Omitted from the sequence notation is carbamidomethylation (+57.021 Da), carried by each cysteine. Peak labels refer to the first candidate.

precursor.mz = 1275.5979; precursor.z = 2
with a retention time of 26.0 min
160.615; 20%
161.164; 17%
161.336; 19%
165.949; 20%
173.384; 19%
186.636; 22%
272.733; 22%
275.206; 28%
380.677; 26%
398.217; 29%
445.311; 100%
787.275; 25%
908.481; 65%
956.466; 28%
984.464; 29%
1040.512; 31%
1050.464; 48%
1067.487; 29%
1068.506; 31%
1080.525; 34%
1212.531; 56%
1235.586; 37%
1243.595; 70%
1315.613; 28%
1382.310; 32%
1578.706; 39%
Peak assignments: 275.206 y2 +KK | 445.311 y4 +GL | 908.481 y8 | 1080.525 y10 +GD | 398.217 b3 +FLH | 984.464 b8 | 956.466 a8 | 1243.595 p-CH4SO(2+)
Proposed peptide: FLHDSNRNM(ox)PLEGDSNFDGLKK (probable)
Modifications: oxidation on M9 | Elemental formula: C109H168N32O37S | Mass error: -6.1 ppm | Bonds covered: 6 of 21 | Organism: Flavobacterium johnsoniae | Observed mass: 2549.181 Da | Residues the ladder does not order: F1-H3, D4-N8, M9-E12, G13-D14, S15-D18, G19-L20

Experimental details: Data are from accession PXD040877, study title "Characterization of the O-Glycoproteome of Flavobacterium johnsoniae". The sample under study is from Flavobacterium johnsoniae UW101. Experimental condition: strain: UW101; material: soluble fraction; extract: SDS-PAGE gel bands, trypsin digest. The digest was prepared with trypsin. Spectra were acquired on Orbitrap Fusion Lumos.